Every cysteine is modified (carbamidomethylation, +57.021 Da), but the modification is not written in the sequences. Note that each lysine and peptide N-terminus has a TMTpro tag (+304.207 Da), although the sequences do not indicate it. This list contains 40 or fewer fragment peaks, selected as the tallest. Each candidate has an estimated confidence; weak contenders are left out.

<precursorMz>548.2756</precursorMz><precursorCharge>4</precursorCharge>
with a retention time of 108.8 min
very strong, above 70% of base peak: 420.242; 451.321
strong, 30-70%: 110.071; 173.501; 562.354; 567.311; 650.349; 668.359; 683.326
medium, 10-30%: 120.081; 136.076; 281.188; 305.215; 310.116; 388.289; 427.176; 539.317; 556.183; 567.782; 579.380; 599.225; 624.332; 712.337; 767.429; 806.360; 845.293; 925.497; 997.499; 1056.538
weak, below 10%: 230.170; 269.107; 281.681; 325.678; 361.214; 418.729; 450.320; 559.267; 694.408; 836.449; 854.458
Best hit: DFTVSAMHGDMDQK - 99%
Mods: only the fixed ones; Chemical formula: C81[13C]14H150N20[15N]4O30S2; Monoisotopic mass: 2189.0742 Da; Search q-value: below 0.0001; From protein: Eukaryotic initiation factor 4A-I (Eif4a1, P60843); Position in protein: 296-309; Taxon: Mus musculus; Precursor neutral mass: 2189.073 Da
What each peak is: immonium H at 110.071, immonium F at 120.081, int MH at 269.107, y2-NH3++ at 281.681, tag ion at 305.215, int HGD at 310.116, b1 at 420.242, int SAMH at 427.176, y1 at 451.321, a2 at 539.317, y7-NH3++ at 559.267, y2-NH3 at 562.354, b2 at 567.311, y7++ at 567.782, y2 at 579.380, b3-H2O at 650.349, b3 at 668.359, b10++ at 683.326, y3 at 694.408, y10++ at 712.337, b4 at 767.429, b12++ at 806.360, b5-H2O at 836.449, b5 at 854.458, b6 at 925.497, y6 at 997.499, b7 at 1056.538

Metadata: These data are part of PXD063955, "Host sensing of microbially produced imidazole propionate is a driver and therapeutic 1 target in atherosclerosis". Sample: Mus musculus. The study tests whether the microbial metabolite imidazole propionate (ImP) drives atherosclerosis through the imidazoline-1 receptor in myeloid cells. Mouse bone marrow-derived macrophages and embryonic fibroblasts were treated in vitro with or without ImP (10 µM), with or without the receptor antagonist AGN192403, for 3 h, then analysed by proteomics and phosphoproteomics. The protease here was trypsin. MS2 spectra: HCD, acquired on Orbitrap Fusion.